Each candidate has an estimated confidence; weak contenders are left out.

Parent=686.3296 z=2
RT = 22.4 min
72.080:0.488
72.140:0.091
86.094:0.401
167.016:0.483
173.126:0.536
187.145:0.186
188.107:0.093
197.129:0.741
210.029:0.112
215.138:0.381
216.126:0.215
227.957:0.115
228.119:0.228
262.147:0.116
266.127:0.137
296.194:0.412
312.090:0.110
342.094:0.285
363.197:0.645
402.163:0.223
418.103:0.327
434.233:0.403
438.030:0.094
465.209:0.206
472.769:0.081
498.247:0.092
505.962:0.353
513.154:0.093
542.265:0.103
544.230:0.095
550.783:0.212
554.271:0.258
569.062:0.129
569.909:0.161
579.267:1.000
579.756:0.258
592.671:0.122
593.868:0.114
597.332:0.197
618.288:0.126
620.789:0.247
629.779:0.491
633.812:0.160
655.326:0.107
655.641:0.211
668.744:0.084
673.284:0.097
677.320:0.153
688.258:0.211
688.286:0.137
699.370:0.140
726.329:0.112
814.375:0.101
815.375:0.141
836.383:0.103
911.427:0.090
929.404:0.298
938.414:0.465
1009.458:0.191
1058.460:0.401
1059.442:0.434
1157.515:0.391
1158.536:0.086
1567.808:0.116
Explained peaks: 72.080 = Imm-V, 86.094 = Imm-L/I, 187.145 = a2, 197.129 = b2-H2O, 215.138 = b2, 262.147 = y2, 296.194 = b3-H2O, 363.197 = y3, 434.233 = y4, 465.209 = y9²⁺, 554.271 = y5-NH3, 579.267 = y11²⁺, 620.789 = y12-H2O²⁺, 629.779 = y12²⁺, 677.320 = precursor-H2O²⁺, 726.329 = b7-H2O, 814.375 = y8, 929.404 = y9, 938.414 = b9, 1009.458 = b10, 1058.460 = y10, 1157.515 = y11
Possible peptides:
1. LTVEDDAGHATSR	firm, 99%
PTMs: none; Mass error: +1.5 ppm; Explained intensity: 53%; Bonds covered: 8 of 12; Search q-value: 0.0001; Precursor neutral mass: 1370.645 Da; Residues the ladder does not order: D6-H9, S12-R13

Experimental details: The sample originates from Haloferax mediterranei ATCC 33500. The protease used was trypsin. Fragment ions were generated by CID.